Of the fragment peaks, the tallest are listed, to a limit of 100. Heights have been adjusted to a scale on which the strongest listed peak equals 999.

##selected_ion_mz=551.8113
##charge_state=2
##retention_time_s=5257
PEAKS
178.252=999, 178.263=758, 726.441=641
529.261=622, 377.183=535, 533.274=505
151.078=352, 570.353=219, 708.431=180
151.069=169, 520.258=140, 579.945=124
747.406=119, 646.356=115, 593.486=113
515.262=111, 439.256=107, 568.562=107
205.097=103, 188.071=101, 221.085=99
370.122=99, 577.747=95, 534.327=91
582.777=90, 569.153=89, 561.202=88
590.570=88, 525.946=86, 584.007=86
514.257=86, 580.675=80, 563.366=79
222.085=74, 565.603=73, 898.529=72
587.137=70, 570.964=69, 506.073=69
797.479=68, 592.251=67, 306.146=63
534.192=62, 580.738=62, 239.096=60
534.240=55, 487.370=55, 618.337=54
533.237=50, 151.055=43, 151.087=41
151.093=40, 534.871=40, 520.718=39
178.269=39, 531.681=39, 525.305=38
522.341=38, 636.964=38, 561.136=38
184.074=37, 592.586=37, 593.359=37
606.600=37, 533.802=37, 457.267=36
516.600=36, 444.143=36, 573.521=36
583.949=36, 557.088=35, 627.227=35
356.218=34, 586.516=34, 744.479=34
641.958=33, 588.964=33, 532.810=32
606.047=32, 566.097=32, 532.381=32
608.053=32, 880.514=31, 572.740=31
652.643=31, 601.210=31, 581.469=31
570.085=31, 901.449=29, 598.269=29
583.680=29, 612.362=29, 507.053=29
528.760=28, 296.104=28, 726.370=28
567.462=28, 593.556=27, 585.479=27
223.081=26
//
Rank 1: ELITIGVATW
P(correct): 99%
Elemental formula: C52H83N11O15
Calculated monoisotopic mass: 1101.6070 Da
Error: +0.9 ppm
Backbone bonds with an ion: 6 of 9
Measured neutral mass: 1101.608 Da
Order not shown by the fragments: E1-I3, G6-V7
Annotation:
- 205.097: y1
- 306.146: y2
- 356.218: b3
- 377.183: y3
- 439.256: b4-H2O
- 457.267: b4
- 515.262: y5-H2O
- 533.274: y5
- 570.353: b5
- 646.356: y6
- 708.431: b7-H2O
- 726.441: b7
- 747.406: y7
- 797.479: b8
- 880.514: b9-H2O
- 898.529: b9

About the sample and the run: The sample derives from Homo sapiens. Experimental condition: material: brain tumor tissue; clinical group: medulloblastoma; extract: HLA class I immunoprecipitation (W6/32). Measurement was carried out with no protease digestion. Note that the data were acquired on Orbitrap Fusion Lumos with CID fragmentation.